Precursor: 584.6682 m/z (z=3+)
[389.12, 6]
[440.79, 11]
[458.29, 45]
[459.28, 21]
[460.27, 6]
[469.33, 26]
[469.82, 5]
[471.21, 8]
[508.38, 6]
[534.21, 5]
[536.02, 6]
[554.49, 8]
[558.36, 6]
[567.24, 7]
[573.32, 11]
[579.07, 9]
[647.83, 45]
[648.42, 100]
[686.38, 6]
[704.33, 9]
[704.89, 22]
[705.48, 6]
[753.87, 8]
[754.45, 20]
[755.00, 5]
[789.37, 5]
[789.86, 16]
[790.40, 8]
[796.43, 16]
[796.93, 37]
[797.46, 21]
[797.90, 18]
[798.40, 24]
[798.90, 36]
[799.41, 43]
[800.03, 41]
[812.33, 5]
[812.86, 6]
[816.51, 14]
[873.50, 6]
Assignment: (tmtpro)-RNLAC(cam)FLDLVAR
Probability: 0.99
Precursor mass error: -0.5 ppm; Bond coverage: 6 of 11; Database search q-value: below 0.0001; Protein match: Myo-inositol 2-dehydrogenase (KY5_0161c, A0A291Q0G0); Location: 322-333; Organism: Streptomyces formicae; Measured neutral mass: 1750.983 Da; Order taken from the database: R1-F6
Peaks accounted for:
[389.12, 6] <?>
[440.79, 11] <?>
[458.29, 45] <y4>
[459.28, 21] <?>
[460.27, 6] <?>
[469.33, 26] <?>
[469.82, 5] <?>
[471.21, 8] <?>
[508.38, 6] <?>
[534.21, 5] <?>
[536.02, 6] <?>
[554.49, 8] <?>
[558.36, 6] <b2-NH3>
[567.24, 7] <?>
[573.32, 11] <y5>
[579.07, 9] <?>
[647.83, 45] <b8++>
[648.42, 100] <?>
[686.38, 6] <y6>
[704.33, 9] <?>
[704.89, 22] <b9++>
[705.48, 6] <?>
[753.87, 8] <b10++>
[754.45, 20] <?>
[755.00, 5] <?>
[789.37, 5] <?>
[789.86, 16] <b11++>
[790.40, 8] <?>
[796.43, 16] <?>
[796.93, 37] <?>
[797.46, 21] <?>
[797.90, 18] <?>
[798.40, 24] <?>
[798.90, 36] <?>
[799.41, 43] <?>
[800.03, 41] <?>
[812.33, 5] <?>
[812.86, 6] <?>
[816.51, 14] <?>
[873.50, 6] <?>

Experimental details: Taxonomy: Streptomyces formicae. Experimental condition: material: whole-cell biomass; medium: SFM agar; time: 5 days growth. The proteins had been digested by trypsin. Tandem mass spectra were obtained on Orbitrap Eclipse by means of CID fragmentation. The fragment scans are low resolution (about ±0.5 m/z).